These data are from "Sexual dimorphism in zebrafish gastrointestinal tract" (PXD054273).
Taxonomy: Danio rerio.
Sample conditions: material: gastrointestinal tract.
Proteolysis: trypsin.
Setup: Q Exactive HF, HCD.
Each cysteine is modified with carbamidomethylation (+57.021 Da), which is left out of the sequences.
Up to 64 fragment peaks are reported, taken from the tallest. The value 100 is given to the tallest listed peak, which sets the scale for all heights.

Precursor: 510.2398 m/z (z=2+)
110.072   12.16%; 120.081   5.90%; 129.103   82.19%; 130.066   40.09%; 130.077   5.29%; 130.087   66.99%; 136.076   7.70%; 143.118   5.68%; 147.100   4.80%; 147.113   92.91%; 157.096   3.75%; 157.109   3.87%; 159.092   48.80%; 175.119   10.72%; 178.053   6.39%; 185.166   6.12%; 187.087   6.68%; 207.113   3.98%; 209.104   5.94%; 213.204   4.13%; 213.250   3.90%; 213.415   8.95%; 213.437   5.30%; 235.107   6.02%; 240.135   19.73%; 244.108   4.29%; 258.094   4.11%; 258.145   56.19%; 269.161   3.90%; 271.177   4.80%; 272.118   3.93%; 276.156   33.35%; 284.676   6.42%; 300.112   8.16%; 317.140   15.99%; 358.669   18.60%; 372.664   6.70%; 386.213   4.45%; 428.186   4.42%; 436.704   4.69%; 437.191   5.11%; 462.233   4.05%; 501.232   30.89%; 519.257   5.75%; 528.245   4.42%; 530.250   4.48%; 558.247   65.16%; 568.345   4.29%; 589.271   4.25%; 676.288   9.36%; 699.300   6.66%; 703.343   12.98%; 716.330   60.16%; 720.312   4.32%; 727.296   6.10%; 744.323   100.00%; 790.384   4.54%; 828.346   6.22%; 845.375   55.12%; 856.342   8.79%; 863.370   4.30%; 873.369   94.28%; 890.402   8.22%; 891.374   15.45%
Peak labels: 147.113 y1, 276.156 y2, 462.233 y3, 519.257 y4, 703.343 y6, 863.370 y7, 317.140 b2, 558.247 b5, 744.323 b6, 372.664 b6 2+, 873.369 b7, 437.191 b7 2+, 129.103 y1-H2O, 130.087 y1-NH3, 258.145 y2-H2O, 300.112 b2-NH3, 727.296 b6-NH3, 856.342 b7-NH3, 428.186 b7-H2O 2+, 530.250 a5, 716.330 a6, 845.375 a7, 244.108 internal-GW, 258.094 internal-CP, 159.092 imm W
Sequence: RCPSGWEK
How sure: almost certain
Lower-ranked matches: none in contention
Modified residues: only the fixed ones
Chemical formula: C43H66N14O13S
Calculated monoisotopic mass: 1018.4654 Da
Error: -0.4 ppm
Share of listed intensity explained: 73%
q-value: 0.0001
Protein match: Ladderlectin (eslec, A0AC58JG59)
Protein positions: 27-34
Taxon: Danio rerio
Order not fixed by the main ion series: P3-S4